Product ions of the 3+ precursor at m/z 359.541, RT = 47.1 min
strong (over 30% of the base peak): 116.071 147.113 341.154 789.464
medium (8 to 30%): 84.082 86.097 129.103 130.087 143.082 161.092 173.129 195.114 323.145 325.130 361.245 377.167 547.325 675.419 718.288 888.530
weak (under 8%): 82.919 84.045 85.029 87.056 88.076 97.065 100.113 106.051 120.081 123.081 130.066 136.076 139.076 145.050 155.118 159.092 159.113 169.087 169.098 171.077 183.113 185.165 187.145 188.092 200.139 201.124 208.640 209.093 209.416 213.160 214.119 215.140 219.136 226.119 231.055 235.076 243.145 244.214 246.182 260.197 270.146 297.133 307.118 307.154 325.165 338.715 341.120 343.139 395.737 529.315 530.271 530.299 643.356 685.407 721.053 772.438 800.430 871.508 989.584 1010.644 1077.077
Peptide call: STVNKWTLK - 99%
Mods: none
Molecular formula: C49H81N13O14
Calculated monoisotopic mass: 1075.6026 Da
Matched intensity: 45%
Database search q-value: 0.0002
Taxon: Homo sapiens
Order not shown by the fragments: none
Peak labels: {"y1": 147.113, "y2": 260.197, "y3": 361.245, "y4": 547.325, "y5": 675.419, "y6": 789.464, "y7": 888.530, "y8": 989.584, "b5": 530.299, "y1-H2O": 129.103, "y1-NH3": 130.087, "y4-H2O": 529.315, "y6-NH3": 772.438, "y7-NH3": 871.508, "b2-H2O": 171.077, "b3-H2O": 270.146, "a2": 161.092, "internal-NKWT": 530.271, "Imm-K-NH3": 84.082, "Imm-L/I": 86.097, "Imm-N": 87.056, "Imm-W": 159.092}

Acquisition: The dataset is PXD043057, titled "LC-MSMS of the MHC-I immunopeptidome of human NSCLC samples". The material is from Homo sapiens. Sample conditions: material: lung tumor tissue; clinical group: non-small cell lung carcinoma; extract: MHC class I immunoprecipitation (W6/32), eluted peptides. Peptides analyzed as is, no protease digest. The mass spectrometer used for acquisition was orbitrap.